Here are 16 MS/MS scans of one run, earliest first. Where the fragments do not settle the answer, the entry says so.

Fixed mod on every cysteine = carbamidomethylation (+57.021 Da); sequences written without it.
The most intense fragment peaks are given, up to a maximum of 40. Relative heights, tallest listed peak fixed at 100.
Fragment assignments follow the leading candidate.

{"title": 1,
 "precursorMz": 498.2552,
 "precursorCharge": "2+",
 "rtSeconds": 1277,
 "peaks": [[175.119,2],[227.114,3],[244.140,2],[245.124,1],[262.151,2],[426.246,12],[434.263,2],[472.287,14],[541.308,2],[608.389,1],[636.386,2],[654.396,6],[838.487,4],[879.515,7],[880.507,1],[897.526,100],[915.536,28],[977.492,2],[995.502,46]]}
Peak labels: [(175.119, "y1"), (262.151, "y2"), (472.287, "y4"), (244.140, "b2"), (245.124, "y2-NH3"), (541.308, "y5-H3PO4"), (654.396, "y6-H3PO4"), (227.114, "b2-NH3"), (426.246, "b4-H3PO4"), (636.386, "b6-H3PO4"), (995.502, "p")]
Likeliest peptide: SRLS[+79.9663]PISR (99%)
PTMs: phosphorylation on S4
Calculated monoisotopic mass: 994.4961 Da
Precursor mass error: -0.2 ppm
Bond coverage: 4 of 7

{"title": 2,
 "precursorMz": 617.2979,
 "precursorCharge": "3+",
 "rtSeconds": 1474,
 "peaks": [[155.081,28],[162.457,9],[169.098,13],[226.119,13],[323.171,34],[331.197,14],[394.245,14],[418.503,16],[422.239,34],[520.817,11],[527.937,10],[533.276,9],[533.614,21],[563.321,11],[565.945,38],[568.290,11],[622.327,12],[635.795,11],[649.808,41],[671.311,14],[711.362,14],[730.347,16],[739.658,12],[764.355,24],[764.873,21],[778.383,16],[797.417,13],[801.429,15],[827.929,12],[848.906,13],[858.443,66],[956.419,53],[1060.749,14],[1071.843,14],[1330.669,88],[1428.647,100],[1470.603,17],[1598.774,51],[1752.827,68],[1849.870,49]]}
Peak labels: [(331.197, "y3"), (956.419, "y9"), (635.795, "y12^2"), (671.311, "y13^2"), (1428.647, "y14"), (764.355, "y15^2"), (1752.827, "y18"), (155.081, "b2"), (323.171, "b4"), (422.239, "b5"), (858.443, "y9-H3PO4"), (622.327, "y13-H3PO4^2"), (1330.669, "y14-H3PO4"), (827.929, "y18-H3PO4^2"), (711.362, "b16-H3PO4^2"), (394.245, "a5"), (1849.870, "p"), (169.098, "internal PA"), (226.119, "internal GPA")]
Likeliest peptide: PGPAVSATNVGASSRS[+79.9663]PSK (70%) or PGPAVSATNVGASS[+79.9663]RSPSK (15%) or PGPAVSATNVGAS[+79.9663]SRSPSK (10%)
The site of the modification is ambiguous.

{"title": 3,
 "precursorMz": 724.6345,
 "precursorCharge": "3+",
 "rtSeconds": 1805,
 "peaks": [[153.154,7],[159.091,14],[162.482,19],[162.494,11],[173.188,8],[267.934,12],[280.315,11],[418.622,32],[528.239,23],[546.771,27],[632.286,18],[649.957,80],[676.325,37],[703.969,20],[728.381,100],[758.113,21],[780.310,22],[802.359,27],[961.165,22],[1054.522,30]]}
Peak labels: [(728.381, "y6"), (528.239, "y9^2"), (802.359, "y14^2"), (159.091, "imm W")]
Likeliest peptide: AGSWS[+79.9663]PEGQHPDDPADNRR (45%) or AGS[+79.9663]WSPEGQHPDDPADNRR (10%)
The site of the modification is ambiguous.

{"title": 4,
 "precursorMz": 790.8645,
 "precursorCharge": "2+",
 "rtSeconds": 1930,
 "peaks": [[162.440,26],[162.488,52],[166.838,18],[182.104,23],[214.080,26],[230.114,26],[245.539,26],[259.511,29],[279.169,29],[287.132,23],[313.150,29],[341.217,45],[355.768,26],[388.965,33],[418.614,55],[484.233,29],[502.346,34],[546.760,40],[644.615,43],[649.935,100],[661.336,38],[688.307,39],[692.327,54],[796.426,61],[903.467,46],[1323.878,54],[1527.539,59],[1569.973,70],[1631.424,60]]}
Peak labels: [(341.217, "y3"), (796.426, "y8"), (230.114, "b2"), (313.150, "b3-H3PO4")]
Likeliest peptide: TQT[+79.9663]LSSSPPSSSPPK (60%) or TQTLS[+79.9663]SSPPSSSPPK (15%) or TQTLSSS[+79.9663]PPSSSPPK (5%)
The site of the modification is ambiguous.

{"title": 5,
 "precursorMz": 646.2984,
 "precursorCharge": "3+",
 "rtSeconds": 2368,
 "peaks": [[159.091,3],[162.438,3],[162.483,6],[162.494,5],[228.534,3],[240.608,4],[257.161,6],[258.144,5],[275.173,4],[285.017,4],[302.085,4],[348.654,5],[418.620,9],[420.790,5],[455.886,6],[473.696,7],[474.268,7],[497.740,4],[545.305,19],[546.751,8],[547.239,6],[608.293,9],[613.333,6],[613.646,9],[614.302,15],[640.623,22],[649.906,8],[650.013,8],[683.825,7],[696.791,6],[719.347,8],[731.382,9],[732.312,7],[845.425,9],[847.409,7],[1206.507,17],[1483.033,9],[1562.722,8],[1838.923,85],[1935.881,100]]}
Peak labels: [(275.173, "y2"), (474.268, "y4"), (545.305, "y5"), (731.382, "y6"), (845.425, "y7"), (240.608, "b3^2"), (1206.507, "b9"), (696.791, "b10^2"), (732.312, "b11^2"), (257.161, "y2-H2O"), (258.144, "y2-NH3"), (348.654, "b5-H2O^2"), (473.696, "b7-H2O^2"), (497.740, "b8-H3PO4^2"), (613.646, "p-H3PO4^3"), (640.623, "p-NH3^3"), (159.091, "imm W")]
Likeliest peptide: RRS[+79.9663]FSYSQNWAAQQK (40%) or RRSFSY[+79.9663]SQNWAAQQK (20%) or RRSFSYS[+79.9663]QNWAAQQK (15%) or RRSFS[+79.9663]YSQNWAAQQK (15%)
The site of the modification is ambiguous.

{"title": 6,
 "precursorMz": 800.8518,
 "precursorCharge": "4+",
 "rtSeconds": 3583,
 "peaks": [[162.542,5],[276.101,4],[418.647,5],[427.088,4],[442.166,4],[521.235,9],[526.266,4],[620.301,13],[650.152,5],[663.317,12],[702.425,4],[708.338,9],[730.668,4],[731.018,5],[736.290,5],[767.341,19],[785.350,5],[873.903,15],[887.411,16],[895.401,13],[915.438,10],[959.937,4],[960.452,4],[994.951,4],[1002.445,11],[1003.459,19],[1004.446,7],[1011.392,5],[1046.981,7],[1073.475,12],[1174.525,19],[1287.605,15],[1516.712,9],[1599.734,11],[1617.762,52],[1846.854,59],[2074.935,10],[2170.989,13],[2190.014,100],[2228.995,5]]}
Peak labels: [(526.266, "y4"), (663.317, "y5"), (887.411, "y7"), (1002.445, "y8"), (1073.475, "y9"), (1174.525, "y10"), (1287.605, "y11"), (708.338, "y12^2"), (1516.712, "y13"), (1617.762, "y14"), (873.903, "y15^2"), (959.937, "y17^2"), (1003.459, "y18^2"), (1046.981, "y19^2"), (2190.014, "y20"), (730.668, "y20^3"), (427.088, "b4"), (736.290, "b7"), (1011.392, "b9"), (1599.734, "y14-H2O"), (994.951, "y18-NH3^2"), (2074.935, "y19-H2O"), (785.350, "b8-H3PO4"), (276.101, "internal M[+15.9949]Q")]
Likeliest peptide: DGSS[+79.9663]PIVM[+15.9949]QPSSATETTQLTADSHHTSYR (80%) or DGS[+79.9663]SPIVM[+15.9949]QPSSATETTQLTADSHHTSYR (20%)
The site of the modification is ambiguous.

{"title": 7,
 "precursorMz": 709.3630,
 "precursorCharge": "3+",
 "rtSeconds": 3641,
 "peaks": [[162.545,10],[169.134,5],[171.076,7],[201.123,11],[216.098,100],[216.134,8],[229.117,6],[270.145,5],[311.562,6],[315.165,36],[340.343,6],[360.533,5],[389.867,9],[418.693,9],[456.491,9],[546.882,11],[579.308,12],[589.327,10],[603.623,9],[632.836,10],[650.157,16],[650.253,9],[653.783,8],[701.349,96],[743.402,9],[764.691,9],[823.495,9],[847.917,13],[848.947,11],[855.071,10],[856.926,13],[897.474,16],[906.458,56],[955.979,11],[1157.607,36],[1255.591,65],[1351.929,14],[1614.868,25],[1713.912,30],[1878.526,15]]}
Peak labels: [(1255.591, "y11"), (856.926, "y15^2"), (906.458, "y16^2"), (216.098, "b2"), (315.165, "b3"), (1157.607, "y11-H3PO4"), (579.308, "y11-H3PO4^2"), (1614.868, "y15-H3PO4"), (847.917, "y15-H2O^2"), (201.123, "internal LS"), (216.134, "internal SK"), (229.117, "internal VE")]
Likeliest peptide: TNVVELSKPPLAHRNS[+79.9663]NGL (90%)
PTMs: phosphorylation on S16
Calculated monoisotopic mass: 2125.0681 Da
Precursor mass error: -0.4 ppm
Bond coverage: 4 of 18

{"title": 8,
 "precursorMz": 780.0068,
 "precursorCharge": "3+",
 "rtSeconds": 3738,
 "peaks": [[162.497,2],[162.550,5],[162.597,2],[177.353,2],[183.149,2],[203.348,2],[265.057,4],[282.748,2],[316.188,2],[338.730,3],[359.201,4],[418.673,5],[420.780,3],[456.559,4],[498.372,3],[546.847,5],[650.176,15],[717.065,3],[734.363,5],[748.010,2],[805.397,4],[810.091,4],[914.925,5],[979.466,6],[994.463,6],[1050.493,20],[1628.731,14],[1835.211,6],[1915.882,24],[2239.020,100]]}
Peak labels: [(359.201, "y3"), (734.363, "y6"), (805.397, "y7"), (979.466, "y9"), (1050.493, "y10"), (1628.731, "y16"), (914.925, "y18^2"), (1915.882, "y19"), (265.057, "b2")]
Likeliest peptide: S[+79.9663]PSASSISSMSSVASSASCKPSR (80%)

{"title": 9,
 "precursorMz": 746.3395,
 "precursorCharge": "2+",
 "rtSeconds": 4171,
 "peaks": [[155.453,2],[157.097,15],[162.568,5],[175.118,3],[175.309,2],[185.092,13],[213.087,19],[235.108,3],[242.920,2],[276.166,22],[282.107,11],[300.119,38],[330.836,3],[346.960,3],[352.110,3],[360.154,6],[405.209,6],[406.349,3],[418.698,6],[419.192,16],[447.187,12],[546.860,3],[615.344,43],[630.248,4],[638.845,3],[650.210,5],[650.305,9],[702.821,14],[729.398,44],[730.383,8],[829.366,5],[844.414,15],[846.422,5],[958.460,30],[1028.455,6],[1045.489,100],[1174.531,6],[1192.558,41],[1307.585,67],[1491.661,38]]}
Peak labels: [(175.118, "y1"), (276.166, "y2"), (405.209, "y3"), (615.344, "y5"), (844.414, "y7"), (958.460, "y8"), (1045.489, "y9"), (1192.558, "y10"), (1307.585, "y11"), (702.821, "y12^2"), (185.092, "b2"), (300.119, "b3"), (447.187, "b4"), (1028.455, "y9-NH3"), (282.107, "b3-H2O"), (630.248, "b6-H2O"), (157.097, "a2"), (419.192, "a4"), (1491.661, "p"), (213.087, "internal PD"), (235.108, "internal FS"), (360.154, "internal PDF")]
Likeliest peptide: SPDFSNDNPLETR (99%)
PTMs: none
Calculated monoisotopic mass: 1490.6638 Da
Precursor mass error: +0.5 ppm
Bond coverage: 10 of 12

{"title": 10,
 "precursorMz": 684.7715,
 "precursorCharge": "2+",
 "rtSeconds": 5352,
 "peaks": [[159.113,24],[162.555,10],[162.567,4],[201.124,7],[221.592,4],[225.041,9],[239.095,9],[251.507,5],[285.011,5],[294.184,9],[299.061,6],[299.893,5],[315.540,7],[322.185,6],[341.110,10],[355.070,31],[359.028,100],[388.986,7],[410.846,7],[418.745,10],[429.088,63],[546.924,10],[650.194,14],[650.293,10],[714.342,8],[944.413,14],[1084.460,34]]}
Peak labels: [(294.184, "y2"), (714.342, "y6"), (944.413, "y8"), (1084.460, "y10-H3PO4"), (159.113, "a2")]
Likeliest peptide: SVS[+79.9663]ADDGFTDFK (65%) or S[+79.9663]VSADDGFTDFK (25%)
The site of the modification is ambiguous.

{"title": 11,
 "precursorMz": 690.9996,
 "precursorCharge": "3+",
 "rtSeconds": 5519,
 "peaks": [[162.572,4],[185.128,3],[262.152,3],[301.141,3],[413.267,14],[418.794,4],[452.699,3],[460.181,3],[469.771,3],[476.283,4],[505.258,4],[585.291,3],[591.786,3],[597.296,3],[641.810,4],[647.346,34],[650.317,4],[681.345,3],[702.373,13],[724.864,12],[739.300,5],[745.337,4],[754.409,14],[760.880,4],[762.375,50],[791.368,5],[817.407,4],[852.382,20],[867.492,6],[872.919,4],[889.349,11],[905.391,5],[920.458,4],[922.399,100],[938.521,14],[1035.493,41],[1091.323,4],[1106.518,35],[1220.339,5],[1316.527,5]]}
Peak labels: [(262.152, "y2"), (476.283, "y4"), (647.346, "y6"), (762.375, "y7"), (922.399, "y8"), (1035.493, "y9"), (1106.518, "y10"), (739.300, "b6"), (852.382, "b7"), (745.337, "y7-NH3"), (905.391, "y8-NH3"), (452.699, "y8-H2O^2"), (754.409, "b7-H3PO4"), (867.492, "b8-H3PO4"), (938.521, "b9-H3PO4"), (469.771, "b9-H3PO4^2"), (185.128, "internal LA")]
Likeliest peptide: VKS[+79.9663]TDQLLALCDGNTLSR (65%) or VKST[+79.9663]DQLLALCDGNTLSR (35%)
The site of the modification is ambiguous.

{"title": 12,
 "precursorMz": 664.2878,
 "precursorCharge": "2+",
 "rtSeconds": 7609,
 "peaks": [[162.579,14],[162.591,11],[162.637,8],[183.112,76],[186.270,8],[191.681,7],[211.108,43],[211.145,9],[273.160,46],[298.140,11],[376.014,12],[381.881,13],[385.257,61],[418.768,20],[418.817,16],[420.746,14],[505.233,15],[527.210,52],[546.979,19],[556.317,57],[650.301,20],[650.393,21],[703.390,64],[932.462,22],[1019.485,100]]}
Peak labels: [(385.257, "y3"), (556.317, "y5"), (703.390, "y6"), (932.462, "y8"), (1019.485, "y9"), (211.108, "b2-H3PO4"), (298.140, "b3-H3PO4"), (527.210, "b5-H3PO4"), (211.145, "internal PL")]
Likeliest peptide: [+42.0106]-S[+79.9663]VSNDFGNPLR (98%)
PTMs: acetylation on the N-terminus and phosphorylation on S1
Calculated monoisotopic mass: 1326.5605 Da
Precursor mass error: +0.4 ppm
Bond coverage: 5 of 10

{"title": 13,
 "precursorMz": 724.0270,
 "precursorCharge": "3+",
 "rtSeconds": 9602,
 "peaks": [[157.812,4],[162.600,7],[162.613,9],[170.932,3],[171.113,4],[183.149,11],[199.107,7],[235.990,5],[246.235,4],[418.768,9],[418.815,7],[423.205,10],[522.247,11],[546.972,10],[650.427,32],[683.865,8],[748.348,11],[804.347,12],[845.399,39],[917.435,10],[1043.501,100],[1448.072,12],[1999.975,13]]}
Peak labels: [(748.348, "y6"), (845.399, "y7"), (423.205, "y7^2"), (1043.501, "y9"), (522.247, "y9^2"), (683.865, "y12^2"), (804.347, "b7"), (917.435, "b8"), (171.113, "internal PT-CO"), (199.107, "internal PT")]
Likeliest peptide: TDS[+79.9663]PLPILPLPTPDVETER (75%) or T[+79.9663]DSPLPILPLPTPDVETER (15%)
The site of the modification is ambiguous.

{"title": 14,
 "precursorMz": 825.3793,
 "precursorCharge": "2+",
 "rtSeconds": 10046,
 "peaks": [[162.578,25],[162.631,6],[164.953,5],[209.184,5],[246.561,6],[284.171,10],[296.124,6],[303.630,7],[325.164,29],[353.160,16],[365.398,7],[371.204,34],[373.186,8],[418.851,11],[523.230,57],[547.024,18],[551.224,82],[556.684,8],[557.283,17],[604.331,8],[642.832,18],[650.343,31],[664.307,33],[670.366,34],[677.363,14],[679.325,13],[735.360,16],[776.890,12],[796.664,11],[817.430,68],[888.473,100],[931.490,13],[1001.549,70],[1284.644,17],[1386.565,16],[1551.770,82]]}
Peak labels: [(284.171, "y2"), (371.204, "y3"), (557.283, "y4"), (670.366, "y5"), (817.430, "y6"), (888.473, "y7"), (1001.549, "y8"), (296.124, "b3"), (677.363, "y11-H3PO4^2"), (551.224, "b5-H3PO4"), (664.307, "b6-H3PO4")]
Likeliest peptide: [-17.0265]-QSPS[+79.9663]WLAFLWSHK (85%) or [-17.0265]-QS[+79.9663]PSWLAFLWSHK (10%)
The site of the modification is ambiguous.
PTMs: cyclisation to pyroglutamate on the N-terminus and phosphorylation on S4
Calculated monoisotopic mass: 1648.7439 Da
Precursor mass error: +0.1 ppm
Bond coverage: 8 of 12

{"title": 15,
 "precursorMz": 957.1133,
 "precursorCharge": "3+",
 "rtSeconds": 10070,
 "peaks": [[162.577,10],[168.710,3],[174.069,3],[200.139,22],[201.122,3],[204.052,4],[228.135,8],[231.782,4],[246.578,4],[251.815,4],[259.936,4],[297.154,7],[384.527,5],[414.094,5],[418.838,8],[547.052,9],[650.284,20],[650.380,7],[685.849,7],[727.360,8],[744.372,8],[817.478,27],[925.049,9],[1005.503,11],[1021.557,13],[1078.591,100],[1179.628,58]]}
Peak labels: [(817.478, "y7"), (1021.557, "y9"), (1078.591, "y10"), (1179.628, "y11"), (228.135, "b2"), (1005.503, "y18-H2O^2"), (297.154, "b3-H3PO4"), (744.372, "b7-H3PO4"), (200.139, "a2"), (201.122, "internal LS")]
Likeliest peptide: NIS[+79.9663]FDGKPVT[+79.9663]PTSWTGGFSEILSLR (55%) or NIS[+79.9663]FDGKPVTPT[+79.9663]SWTGGFSEILSLR (10%) or NISFDGKPVT[+79.9663]PT[+79.9663]SWTGGFSEILSLR (10%) or NIS[+79.9663]FDGKPVTPTS[+79.9663]WTGGFSEILSLR (5%)
The site of the modification is ambiguous.

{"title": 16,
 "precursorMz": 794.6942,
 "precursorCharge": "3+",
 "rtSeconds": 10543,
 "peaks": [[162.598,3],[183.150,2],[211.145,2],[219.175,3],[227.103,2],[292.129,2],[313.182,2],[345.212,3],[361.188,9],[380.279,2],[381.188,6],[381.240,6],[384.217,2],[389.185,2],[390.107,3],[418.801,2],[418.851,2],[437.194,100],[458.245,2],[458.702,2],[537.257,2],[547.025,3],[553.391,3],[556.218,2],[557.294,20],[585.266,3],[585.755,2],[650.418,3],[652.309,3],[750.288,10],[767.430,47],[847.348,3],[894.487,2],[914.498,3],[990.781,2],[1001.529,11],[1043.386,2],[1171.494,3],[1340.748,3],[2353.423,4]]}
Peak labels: [(345.212, "y3"), (557.294, "y5"), (767.430, "y7"), (384.217, "y7^2"), (914.498, "y8"), (1001.529, "y9"), (390.107, "b3"), (292.129, "b3-H3PO4"), (389.185, "b4-H3PO4"), (750.288, "b7-H3PO4"), (847.348, "b8-H3PO4"), (556.218, "internal PPPS[+79.9663]P")]
Likeliest peptide: [-17.0265]-QPT[+79.9663]PPPS[+79.9663]PPPELSFPLPDTPK (90%)
PTMs: cyclisation to pyroglutamate on the N-terminus, phosphorylation on T3 and phosphorylation on S7
Calculated monoisotopic mass: 2381.0633 Da
Precursor mass error: -1.1 ppm
Bond coverage: 6 of 20

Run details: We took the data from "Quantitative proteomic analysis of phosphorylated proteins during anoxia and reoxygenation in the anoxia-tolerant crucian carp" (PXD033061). Species: Carassius carassius. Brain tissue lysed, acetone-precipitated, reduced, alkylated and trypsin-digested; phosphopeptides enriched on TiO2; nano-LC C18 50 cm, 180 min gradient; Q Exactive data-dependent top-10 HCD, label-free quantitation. Sample conditions: material: brain; extract: phosphopeptides (TiO2 enrichment). Digestion was done with trypsin. Measurements were performed with Q Exactive as the instrument.